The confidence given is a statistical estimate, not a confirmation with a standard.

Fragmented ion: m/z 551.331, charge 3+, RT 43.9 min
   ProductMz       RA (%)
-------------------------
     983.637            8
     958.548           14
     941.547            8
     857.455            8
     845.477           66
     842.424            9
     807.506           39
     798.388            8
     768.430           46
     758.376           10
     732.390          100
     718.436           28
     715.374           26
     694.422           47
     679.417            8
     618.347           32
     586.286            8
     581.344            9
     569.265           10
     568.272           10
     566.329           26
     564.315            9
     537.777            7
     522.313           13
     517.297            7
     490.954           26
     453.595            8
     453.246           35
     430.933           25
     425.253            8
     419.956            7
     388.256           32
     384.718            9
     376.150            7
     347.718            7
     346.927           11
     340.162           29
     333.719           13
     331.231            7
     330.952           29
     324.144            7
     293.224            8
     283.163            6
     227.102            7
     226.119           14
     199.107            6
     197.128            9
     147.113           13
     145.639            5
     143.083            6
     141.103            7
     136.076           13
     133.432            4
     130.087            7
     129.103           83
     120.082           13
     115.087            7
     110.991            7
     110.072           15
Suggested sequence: LKPQNLLINTEGAIK 99%
Mods: none; Elemental formula: C74H130N20O22; Monoisotopic mass: 1650.9669 Da; Taxon: Homo sapiens; Observed mass: 1650.971 Da
Annotated peaks: {"y_7": 732.390, "y_1-18": 129.103, "y_8": 845.477, "b_6": 694.422, "b_7": 807.506, "int(PQNL)": 453.246, "y_4": 388.256, "y_6": 618.347, "int(PQN)": 340.162, "int(PQNLL)": 566.329, "y_7-17": 715.374, "y_9": 958.548, "int(PQ)": 226.119, "y_1": 147.113, "b_5": 581.344, "b_5-17": 564.315, "int(PQNLLI)": 679.417, "y_9-17": 941.547, "y_5": 517.297, "y_1-17": 130.087, "b_6^2": 347.718, "y_3": 331.231}

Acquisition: This one is from Homo sapiens. Fragmentation was done with HCD.